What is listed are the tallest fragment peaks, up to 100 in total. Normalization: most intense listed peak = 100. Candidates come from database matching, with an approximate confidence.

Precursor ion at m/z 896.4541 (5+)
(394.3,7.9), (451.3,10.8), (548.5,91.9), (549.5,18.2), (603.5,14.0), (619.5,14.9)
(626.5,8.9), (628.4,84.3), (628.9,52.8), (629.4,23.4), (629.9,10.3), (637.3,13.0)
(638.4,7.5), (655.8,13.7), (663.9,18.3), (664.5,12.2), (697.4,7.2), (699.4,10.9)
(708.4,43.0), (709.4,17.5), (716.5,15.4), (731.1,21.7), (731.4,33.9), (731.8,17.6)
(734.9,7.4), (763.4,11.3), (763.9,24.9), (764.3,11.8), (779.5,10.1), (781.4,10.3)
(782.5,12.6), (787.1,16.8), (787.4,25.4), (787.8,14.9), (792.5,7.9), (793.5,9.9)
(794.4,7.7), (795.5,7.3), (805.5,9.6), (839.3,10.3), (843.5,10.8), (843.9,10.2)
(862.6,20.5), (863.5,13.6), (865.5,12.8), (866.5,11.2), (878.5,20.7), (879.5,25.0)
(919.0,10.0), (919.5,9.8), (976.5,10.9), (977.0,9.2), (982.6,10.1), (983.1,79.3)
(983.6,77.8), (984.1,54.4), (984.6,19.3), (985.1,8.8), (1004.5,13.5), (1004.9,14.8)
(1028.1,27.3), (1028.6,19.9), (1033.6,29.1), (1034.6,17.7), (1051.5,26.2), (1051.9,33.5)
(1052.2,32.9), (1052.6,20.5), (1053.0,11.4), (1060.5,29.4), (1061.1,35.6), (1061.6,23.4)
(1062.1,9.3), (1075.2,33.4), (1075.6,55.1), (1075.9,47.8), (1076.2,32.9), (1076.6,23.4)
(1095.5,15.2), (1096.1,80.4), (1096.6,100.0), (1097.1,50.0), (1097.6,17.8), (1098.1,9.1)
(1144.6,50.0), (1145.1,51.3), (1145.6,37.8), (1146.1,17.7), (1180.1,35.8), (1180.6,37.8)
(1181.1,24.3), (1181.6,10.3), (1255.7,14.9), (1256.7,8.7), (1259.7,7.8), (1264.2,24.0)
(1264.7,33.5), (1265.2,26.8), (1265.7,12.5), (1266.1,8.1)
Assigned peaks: 451.3 y1, 548.5 y2, 619.5 y3, 805.5 y5, 862.6 y6, 1004.5 y8, 1255.7 y11, 628.4 y11²⁺, 734.9 y14²⁺, 976.5 y18²⁺, 1060.5 y20²⁺, 731.4 b4, 983.1 b13²⁺, 1180.1 b17²⁺, 1264.2 b19²⁺, 1096.1 y21²⁺ or b15²⁺, 1144.6 y22²⁺ or b16²⁺, 549.5 y2 iso1, 863.5 y6 iso1, 1256.7 y11 iso1
Call: (+304.21)-AEPEK(+304.21)SEGAAEEQPEPAPAPEQEAAAPGPAAGGEAPK(+304.21)
Certainty: 0.99
Elemental formula: C172[13C]21H305N50[15N]3O68
Calculated monoisotopic mass: 4477.2653 Da
Precursor error: -7.0 ppm
Matched intensity: 27%
Backbone bonds with an ion: 12 of 36
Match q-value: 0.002
Protein: Brain acid soluble protein 1 (Basp1, Q05175)
Species: Rattus norvegicus
Residues the ladder does not order: A1-E4, K5-Q13, P14-A17, P18-A19, P20-E23, P27-P29, G33-E34

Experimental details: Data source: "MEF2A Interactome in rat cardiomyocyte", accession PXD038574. The sample was obtained from Rattus norvegicus. Sample conditions: strain: Sprague Dawley; material: primary neonatal cardiomyocytes; treatment: anti-Flag immunoprecipitation; medium: DMEM/F12 with 10% fetal bovine serum; mixed conditions: 3 Flag-MEF2A transfected and 3 non-transfected control IPs. Proteins were cut into peptides with trypsin. The fragmentation method was CID, and the measurements were made on Orbitrap Fusion. Fragments were measured at unit resolution, so match them within 0.5 m/z.